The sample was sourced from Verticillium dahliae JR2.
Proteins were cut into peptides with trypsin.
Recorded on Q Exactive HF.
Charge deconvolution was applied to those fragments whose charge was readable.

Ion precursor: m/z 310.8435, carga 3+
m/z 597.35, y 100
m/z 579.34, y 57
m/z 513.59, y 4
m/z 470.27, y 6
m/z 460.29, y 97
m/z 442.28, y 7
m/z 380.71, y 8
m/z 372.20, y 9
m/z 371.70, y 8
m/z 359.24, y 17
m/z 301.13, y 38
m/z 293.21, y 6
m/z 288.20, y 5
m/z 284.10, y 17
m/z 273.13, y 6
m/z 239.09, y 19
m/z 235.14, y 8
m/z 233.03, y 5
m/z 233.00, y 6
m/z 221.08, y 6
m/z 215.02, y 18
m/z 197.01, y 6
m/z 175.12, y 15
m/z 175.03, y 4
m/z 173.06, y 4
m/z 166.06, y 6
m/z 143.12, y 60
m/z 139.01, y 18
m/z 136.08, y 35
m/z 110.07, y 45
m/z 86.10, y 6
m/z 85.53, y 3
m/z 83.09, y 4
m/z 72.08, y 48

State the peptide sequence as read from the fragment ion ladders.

The precursor sits at m/z 310.8435 with charge 3+, so the neutral mass is 929.509 Da.

y series | from C-terminus | start H2O + H+ (19.018):
y1 175.12: +156.10 = R
y2 288.20: +113.08 = L/I
y3 359.24: +71.04 = A
y4 460.29: +101.05 = T
y5 597.35: +137.06 = H
Gap between the last y ion and the whole peptide (MH+): 333.17 = possibly F + W

That gives [333.17 Da]HTALR; these steps do not settle the rest. Mass does not tell L from I, so L stands for either.

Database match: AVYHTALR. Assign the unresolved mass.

AVY accounts for the 333.17 gap (calc. 333.169).
Peptide mass: 929.508 Da (calculated).

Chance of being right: 0.99
Fragment matches:
y1 175.12
y2 288.20
y3 359.24
y4 460.29
y5 597.35
y6^2 380.71
y4-18 442.28
y5-18 579.34
y6-18^2 371.70
a2 143.12
int(YH-28) 273.13
int(YH) 301.13
imm. V 72.08
imm. L/I 86.10
imm. H 110.07
imm. Y 136.08